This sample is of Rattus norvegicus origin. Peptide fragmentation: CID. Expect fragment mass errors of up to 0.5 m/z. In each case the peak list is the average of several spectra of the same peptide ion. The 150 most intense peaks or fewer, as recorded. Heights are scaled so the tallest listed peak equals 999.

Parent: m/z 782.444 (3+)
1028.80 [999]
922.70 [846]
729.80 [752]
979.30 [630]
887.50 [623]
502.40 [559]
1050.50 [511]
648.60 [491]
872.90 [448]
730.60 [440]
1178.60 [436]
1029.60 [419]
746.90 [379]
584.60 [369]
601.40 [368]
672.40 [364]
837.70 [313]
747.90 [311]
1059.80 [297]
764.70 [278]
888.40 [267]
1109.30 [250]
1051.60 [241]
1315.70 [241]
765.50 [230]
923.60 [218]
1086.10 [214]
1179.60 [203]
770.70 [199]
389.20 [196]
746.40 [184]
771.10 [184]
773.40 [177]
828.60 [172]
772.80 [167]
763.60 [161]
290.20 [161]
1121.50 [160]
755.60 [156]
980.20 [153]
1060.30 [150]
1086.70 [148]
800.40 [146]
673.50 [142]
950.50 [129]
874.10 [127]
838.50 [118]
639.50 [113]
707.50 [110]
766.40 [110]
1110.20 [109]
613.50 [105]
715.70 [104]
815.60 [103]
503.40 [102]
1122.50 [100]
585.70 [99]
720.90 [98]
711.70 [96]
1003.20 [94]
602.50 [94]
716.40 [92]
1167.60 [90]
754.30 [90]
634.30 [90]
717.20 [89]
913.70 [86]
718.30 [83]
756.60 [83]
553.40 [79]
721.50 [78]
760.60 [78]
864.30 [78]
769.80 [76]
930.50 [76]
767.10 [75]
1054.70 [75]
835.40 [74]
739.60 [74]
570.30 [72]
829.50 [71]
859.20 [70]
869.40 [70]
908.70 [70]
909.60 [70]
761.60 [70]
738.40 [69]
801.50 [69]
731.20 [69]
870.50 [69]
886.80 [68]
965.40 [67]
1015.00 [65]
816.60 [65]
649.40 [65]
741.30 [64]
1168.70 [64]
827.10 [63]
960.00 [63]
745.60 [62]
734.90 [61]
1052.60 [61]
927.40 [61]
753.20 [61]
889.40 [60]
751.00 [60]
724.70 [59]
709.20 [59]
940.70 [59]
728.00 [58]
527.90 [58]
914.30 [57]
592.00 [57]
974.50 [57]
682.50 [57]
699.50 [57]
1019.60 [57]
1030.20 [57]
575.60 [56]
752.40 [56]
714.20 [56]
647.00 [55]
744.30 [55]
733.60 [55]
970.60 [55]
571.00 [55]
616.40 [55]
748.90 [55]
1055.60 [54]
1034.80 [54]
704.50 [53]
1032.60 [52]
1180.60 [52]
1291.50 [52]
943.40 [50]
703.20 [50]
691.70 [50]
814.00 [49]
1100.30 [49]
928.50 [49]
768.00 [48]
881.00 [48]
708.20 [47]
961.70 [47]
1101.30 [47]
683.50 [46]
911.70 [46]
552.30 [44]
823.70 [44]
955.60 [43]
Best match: KVISTSKAPAAIGAYSQAVLVDR 99%
Mods: none | Calculated monoisotopic mass: 2344.3114 Da | Bonds covered: 17 of 22 | Protein: 2-iminobutanoate/2-iminopropanoate deaminase (Rida, P52759) | Residues: 7-29 | Protein's organism: Rattus norvegicus | Order not fixed by the main ion series: S4-S6, K7-A8, P9-A11
Peak assignments: 290.20 = y2 | 389.20 = y3 | 502.40 = y4 | 503.40 = y4+i | 584.60 = b12^2 | 601.40 = y5 | 602.50 = y5+i | 616.40 = b6 | 639.50 = b14-H2O^2 | 648.60 = b14^2 | 672.40 = y6 | 673.50 = y6+i | 720.90 = b15-H2O^2 | 729.80 = b15^2 | 773.40 = b16^2 | 800.40 = y7 | 815.60 = b8 | 816.60 = b8+i | 828.60 = b17-H2O^2 | 837.70 = b17^2 | 872.90 = b18^2 | 887.50 = y8 | 888.40 = y8+i | 913.70 = b19-H2O^2 | 922.70 = b19^2 | 979.30 = b20^2 | 1003.20 = y20^2 | 1028.80 = b21^2 | 1050.50 = y9 | 1051.60 = y9+i | 1054.70 = b11 | 1055.60 = b11+i | 1059.80 = y21^2 | 1086.10 = b22^2 | 1109.30 = y22^2 | 1121.50 = y10 | 1122.50 = y10+i | 1178.60 = y11 | 1179.60 = y11+i